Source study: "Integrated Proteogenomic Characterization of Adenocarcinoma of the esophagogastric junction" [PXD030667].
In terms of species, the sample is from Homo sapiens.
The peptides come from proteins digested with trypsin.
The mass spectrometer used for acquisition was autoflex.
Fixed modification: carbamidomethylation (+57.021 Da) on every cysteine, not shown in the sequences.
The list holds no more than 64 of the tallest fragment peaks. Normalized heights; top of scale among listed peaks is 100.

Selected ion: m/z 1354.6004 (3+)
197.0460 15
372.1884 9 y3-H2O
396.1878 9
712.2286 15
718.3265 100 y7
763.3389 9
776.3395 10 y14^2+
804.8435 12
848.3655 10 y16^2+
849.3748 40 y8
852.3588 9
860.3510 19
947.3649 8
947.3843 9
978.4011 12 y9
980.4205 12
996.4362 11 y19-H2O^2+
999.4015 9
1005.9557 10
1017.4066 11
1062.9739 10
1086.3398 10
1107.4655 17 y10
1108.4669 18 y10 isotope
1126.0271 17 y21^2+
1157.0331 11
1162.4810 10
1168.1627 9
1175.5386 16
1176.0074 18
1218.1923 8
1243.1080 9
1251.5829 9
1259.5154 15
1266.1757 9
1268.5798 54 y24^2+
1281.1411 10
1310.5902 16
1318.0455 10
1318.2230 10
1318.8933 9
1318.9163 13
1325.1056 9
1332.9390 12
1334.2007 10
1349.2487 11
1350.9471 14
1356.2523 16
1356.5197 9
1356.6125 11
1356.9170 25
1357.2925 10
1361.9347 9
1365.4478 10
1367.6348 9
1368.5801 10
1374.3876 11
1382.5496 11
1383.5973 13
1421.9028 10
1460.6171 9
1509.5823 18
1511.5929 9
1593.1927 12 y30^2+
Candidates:
* NQM[Oxidation]GDSNISS[Phospho]PGLQPSTQLSNLGSTETLEEMPSGSQDK at M+1 | very low
* NQM[Oxidation]GDSNIS[Phospho]SPGLQPSTQLSNLGSTETLEEMPSGSQDK at M+1 | very low
* NQMGDSNIS[Phospho]SP[Oxidation]GLQPSTQLSNLGSTETLEEMPSGSQDK at M+1 | very low
The fragments leave the site open.
Observed mass: 4060.779 Da (M+1 peak)